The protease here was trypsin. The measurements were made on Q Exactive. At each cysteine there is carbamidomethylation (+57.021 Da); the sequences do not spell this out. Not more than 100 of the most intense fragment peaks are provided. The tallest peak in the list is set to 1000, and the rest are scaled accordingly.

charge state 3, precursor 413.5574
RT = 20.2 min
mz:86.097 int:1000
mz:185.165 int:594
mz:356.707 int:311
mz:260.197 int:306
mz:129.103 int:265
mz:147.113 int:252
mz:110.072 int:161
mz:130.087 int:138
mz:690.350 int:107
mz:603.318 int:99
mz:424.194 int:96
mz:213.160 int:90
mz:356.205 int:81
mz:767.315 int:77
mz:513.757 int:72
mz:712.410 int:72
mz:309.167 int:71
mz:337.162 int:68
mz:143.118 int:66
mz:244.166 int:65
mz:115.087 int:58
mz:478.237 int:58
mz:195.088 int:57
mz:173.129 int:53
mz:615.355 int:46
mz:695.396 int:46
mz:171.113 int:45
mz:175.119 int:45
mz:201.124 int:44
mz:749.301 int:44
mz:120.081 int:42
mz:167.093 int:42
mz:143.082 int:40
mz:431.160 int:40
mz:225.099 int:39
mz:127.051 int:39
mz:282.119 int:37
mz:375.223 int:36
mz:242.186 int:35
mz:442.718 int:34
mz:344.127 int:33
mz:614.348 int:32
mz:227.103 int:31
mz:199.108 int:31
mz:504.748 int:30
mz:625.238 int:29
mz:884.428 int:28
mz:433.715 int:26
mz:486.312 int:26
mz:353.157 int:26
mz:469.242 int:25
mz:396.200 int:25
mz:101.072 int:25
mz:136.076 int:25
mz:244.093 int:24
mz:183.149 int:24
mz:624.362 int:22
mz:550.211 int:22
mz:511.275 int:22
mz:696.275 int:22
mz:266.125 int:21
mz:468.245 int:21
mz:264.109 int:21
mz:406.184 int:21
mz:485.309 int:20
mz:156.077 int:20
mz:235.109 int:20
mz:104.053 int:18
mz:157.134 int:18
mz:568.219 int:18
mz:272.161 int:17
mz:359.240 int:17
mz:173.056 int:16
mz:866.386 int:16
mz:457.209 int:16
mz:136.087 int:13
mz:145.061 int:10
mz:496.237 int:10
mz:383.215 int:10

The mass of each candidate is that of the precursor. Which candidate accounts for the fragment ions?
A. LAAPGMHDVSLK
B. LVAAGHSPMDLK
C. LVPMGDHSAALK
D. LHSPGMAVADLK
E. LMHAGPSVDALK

Selected: B, LVAAGHSPMDLK.

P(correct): 0.99
Labelled peaks:
86.097 → L/I immonium
104.053 → M immonium
110.072 → H immonium
115.087 → int. AA-CO
129.103 → y1-H2O+
130.087 → y1-NH3+
143.082 → int. AA
143.118 → int. VA-CO
147.113 → y1+
167.093 → int. GH-CO
171.113 → int. VA
185.165 → a2+
195.088 → int. GH
213.160 → b2+
225.099 → int. HS
242.186 → y2-H2O+
260.197 → y2+
264.109 → int. GHS-H2O
266.125 → int. AGH
282.119 → int. GHS
337.162 → y6-NH3++
344.127 → int. PMD
353.157 → int. AGHS
375.223 → y3+
431.160 → int. SPMD
433.715 → y8-H2O++
442.718 → y8++
457.209 → int. PMDL
478.237 → y9++
504.748 → y10-H2O++
513.757 → y10++
603.318 → y5+
690.350 → y6+
884.428 → y8+